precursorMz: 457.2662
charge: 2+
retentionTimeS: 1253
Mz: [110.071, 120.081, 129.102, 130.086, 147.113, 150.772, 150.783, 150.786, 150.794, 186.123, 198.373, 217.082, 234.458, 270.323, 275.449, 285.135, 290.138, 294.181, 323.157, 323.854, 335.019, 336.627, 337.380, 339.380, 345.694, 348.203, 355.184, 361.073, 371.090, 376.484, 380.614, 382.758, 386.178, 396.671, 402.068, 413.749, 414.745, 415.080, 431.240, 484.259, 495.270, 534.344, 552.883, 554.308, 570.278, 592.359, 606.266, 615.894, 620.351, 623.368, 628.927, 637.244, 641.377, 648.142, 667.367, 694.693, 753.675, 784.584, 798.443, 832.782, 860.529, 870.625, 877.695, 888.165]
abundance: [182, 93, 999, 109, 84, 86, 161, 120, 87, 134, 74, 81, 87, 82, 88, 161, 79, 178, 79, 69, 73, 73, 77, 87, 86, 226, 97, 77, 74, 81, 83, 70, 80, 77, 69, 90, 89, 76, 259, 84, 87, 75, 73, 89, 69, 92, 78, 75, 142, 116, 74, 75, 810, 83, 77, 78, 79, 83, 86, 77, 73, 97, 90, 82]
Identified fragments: 147.113 y(1) +K, 294.181 y(2) +F, 431.240 y(3) +H, 641.377 y(5) +PL, 413.749 y(7)++ +GK, 620.351 b(6), 129.102 y(1)-H2O, 130.086 y(1)-NH3, 592.359 a(6), 348.203 int(PLH), 495.270 int(PLHF), 110.071 immonium H, 120.081 immonium F
Best match: SGKPLHFK, probability 0.99
Chemical formula: C43H68N12O10 | Mass error: -0.3 ppm | Share of listed intensity explained: 43% | Bond coverage: 5 of 7 | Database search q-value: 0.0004 | Neutral mass: 912.518 Da | Residues the ladder does not order: G2-K3, P4-L5

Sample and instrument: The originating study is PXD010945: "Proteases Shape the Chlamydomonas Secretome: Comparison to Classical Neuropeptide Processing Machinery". Sample origin: Chlamydomonas reinhardtii. Sample details: material: soluble secretome of mating gametes; extract: SDS-PAGE gel slice, tryptic digest. Digestion protease: trypsin. MS/MS acquired on Orbitrap Fusion.